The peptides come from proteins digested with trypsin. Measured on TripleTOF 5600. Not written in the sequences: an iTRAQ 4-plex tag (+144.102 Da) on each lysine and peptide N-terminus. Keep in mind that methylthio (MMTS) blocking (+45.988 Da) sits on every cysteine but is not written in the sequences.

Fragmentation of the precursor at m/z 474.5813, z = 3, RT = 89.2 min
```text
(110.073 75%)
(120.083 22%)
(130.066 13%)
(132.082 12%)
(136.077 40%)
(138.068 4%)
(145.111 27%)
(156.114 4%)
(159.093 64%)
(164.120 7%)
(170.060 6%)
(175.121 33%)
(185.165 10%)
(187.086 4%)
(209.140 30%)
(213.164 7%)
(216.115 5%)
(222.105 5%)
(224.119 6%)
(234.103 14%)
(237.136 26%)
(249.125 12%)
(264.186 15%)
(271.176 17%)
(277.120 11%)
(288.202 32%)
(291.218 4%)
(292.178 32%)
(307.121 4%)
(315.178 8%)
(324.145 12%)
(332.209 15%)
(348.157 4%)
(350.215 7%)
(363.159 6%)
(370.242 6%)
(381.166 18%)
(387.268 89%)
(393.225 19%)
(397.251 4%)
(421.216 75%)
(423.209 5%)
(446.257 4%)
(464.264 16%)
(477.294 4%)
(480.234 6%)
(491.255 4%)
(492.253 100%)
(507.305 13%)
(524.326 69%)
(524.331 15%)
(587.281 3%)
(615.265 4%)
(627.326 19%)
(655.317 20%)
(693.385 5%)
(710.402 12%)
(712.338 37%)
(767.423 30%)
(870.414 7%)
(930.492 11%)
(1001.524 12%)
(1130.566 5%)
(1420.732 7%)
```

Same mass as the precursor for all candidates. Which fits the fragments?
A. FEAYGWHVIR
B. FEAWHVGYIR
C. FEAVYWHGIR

Option: A; peptide: FEAYGWHVIR. Series b and y, matched ions: 14 for A, 8 for B and 8 for C.

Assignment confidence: firm, 99%
Assignments: 492.253 -> b3, 387.268 -> y3, 421.216 -> b2, 110.073 -> imm H, 159.093 -> imm W, 136.077 -> imm Y, 712.338 -> b5, 175.121 -> y1, 292.178 -> b1, 288.202 -> y2, 767.423 -> y6, 120.083 -> imm F, 655.317 -> b4, 393.225 -> a2, 627.326 -> a4, 381.166 -> internal GWH, 271.176 -> y2-NH3, 464.264 -> a3, 264.186 -> a1, 524.331 -> y4, 507.305 -> y4-NH3, 710.402 -> y5, 1001.524 -> y8, 324.145 -> internal WH, 930.492 -> y7, 350.215 -> internal HVI, 370.242 -> y3-NH3, 480.234 -> internal GWHV, 423.209 -> internal WHV, 693.385 -> y5-NH3, 1130.566 -> y9